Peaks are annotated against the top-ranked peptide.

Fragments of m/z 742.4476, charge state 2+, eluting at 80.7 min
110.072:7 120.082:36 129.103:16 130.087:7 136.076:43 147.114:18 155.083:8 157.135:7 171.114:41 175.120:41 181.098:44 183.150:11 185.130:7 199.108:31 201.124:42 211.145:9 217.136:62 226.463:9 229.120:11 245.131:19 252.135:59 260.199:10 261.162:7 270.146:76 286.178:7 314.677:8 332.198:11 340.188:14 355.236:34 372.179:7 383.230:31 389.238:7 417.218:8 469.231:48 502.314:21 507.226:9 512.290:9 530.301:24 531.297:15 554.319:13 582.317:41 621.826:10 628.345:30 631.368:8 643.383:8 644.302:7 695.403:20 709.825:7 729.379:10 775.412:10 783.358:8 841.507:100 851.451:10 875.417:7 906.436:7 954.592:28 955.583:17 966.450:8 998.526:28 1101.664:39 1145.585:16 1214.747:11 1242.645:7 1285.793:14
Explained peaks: 147.11 -> y1 +K, 260.20 -> y2 +L, 631.37 -> y5 +EEI, 841.51 -> y7 +PL, 954.59 -> y8 +I, 1101.66 -> y9 +F, 1214.75 -> y10 +I, 1285.79 -> y11 +A, 199.11 -> b2 +PT, 270.15 -> b3 +A, 383.23 -> b4 +I, 530.30 -> b5 +F, 643.38 -> b6 +I, 129.10 -> y1-H2O, 130.09 -> y1-NH3, 181.10 -> b2-H2O, 252.14 -> b3-H2O, 512.29 -> b5-H2O, 171.11 -> a2, 355.24 -> a4, 157.14 -> internal AI-CO, 183.15 -> internal IP-CO, 185.13 -> internal AI, 211.15 -> internal IP, 261.16 -> internal IF, 286.18 -> internal TAI, 332.20 -> internal AIF, 340.19 -> internal PLE, 372.18 -> internal LEE, 469.23 -> internal PLEE, 582.32 -> internal PLEEI, 695.40 -> internal PLEEIL, 120.08 -> immonium F
Putative peptide: PTAIFIPLEEILK [90%]
Elemental formula: C72H118N14O19; Theoretical neutral mass: 1482.8698 Da; Share of listed intensity explained: 62%; Bond coverage: 8 of 12; Neutral mass: 1482.881 Da; Stretches of unproven order: P1-T2, P7-L8, E9-I11

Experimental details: The protease used was trypsin. Fragmentation by HCD.